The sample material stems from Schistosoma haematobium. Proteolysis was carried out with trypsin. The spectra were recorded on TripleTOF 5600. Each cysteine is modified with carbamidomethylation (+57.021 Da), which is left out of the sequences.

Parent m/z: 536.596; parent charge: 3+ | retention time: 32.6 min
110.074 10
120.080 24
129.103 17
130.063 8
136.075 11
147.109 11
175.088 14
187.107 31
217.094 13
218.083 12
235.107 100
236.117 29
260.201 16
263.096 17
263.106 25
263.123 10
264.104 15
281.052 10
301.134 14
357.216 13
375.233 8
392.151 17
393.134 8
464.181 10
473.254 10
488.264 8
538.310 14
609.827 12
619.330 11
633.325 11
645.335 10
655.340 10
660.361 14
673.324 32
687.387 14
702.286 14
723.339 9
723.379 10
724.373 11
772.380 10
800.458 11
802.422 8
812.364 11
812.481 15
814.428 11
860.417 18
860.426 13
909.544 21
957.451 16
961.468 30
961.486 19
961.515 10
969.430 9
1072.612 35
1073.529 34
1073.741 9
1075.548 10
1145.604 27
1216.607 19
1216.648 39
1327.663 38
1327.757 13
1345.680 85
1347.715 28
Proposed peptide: DFEAAITHYDNAIK [very strong]
Chemical formula: C72H106N18O24
Calculated monoisotopic mass: 1606.7627 Da
Bond coverage: 7 of 13
Taxon: Schistosoma haematobium
Observed mass: 1606.766 Da
Residues the ladder does not order: D1-F2, A5-I6, Y9-A12, I13-K14
Assignments: 260.201 [y2] | 723.379 [y6] | 860.426 [y7] | 961.468 [y8] | 1145.604 [y10] | 1216.648 [y11] | 1345.680 [y12] | 263.106 [b2] | 392.151 [b3] | 129.103 [y1-H2O] | 1327.663 [y12-H2O] | 235.107 [a2] | 357.216 [internal AAIT] | 464.181 [internal YDNA] | 110.074 [immonium H] | 120.080 [immonium F] | 136.075 [immonium Y]